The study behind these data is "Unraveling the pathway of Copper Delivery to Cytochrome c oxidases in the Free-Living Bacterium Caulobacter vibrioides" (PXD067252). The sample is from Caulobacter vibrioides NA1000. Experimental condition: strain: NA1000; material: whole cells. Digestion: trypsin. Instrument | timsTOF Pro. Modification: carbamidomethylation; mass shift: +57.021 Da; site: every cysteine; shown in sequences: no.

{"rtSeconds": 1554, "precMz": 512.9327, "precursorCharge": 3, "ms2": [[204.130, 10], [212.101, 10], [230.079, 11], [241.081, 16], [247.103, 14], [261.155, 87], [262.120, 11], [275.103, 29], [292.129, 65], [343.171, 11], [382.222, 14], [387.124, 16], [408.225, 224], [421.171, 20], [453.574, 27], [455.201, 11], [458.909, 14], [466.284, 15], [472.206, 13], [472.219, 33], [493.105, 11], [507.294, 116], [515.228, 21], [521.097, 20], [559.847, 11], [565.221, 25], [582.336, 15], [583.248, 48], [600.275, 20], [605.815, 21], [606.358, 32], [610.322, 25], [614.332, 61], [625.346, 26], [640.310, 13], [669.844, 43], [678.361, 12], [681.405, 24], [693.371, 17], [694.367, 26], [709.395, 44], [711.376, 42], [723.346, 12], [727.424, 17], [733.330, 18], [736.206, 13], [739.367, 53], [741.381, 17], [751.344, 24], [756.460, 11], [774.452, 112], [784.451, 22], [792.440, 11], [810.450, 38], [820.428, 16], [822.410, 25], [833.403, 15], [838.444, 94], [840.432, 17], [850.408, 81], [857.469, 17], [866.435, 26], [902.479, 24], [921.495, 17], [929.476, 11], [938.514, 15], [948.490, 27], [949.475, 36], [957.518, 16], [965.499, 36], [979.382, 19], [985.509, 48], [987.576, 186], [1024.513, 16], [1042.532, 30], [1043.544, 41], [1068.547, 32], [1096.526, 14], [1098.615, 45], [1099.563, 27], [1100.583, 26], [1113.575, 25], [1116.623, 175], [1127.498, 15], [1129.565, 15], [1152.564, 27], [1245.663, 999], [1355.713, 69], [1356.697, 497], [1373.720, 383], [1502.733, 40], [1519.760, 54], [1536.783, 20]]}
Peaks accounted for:
261.155: y(3)
262.120: FGG internal
275.103: b(2)-NH3
292.129: b(2)
343.171: EGR internal
382.222: GRPA internal
408.225: y(4)
421.171: b(3)
472.219: EEGR internal
507.294: y(5)
606.358: y(6)
614.332: y(12)-H2O²⁺
678.361: y(13)-H2O²⁺
774.452: y(8)
987.576: y(10)
1098.615: y(11)-H2O
1116.623: y(11)
1129.565: b(10)
1245.663: y(12)
1355.713: y(13)-H2O
1356.697: y(13)-NH3
1373.720: y(13)
1536.783: parent
Peptide call: YQEEGRPAVVFGGK
Match probability: 99%
Mods: none | Calculated monoisotopic mass: 1535.7732 Da | Mass error: +2.0 ppm | Share of listed intensity explained: 65% | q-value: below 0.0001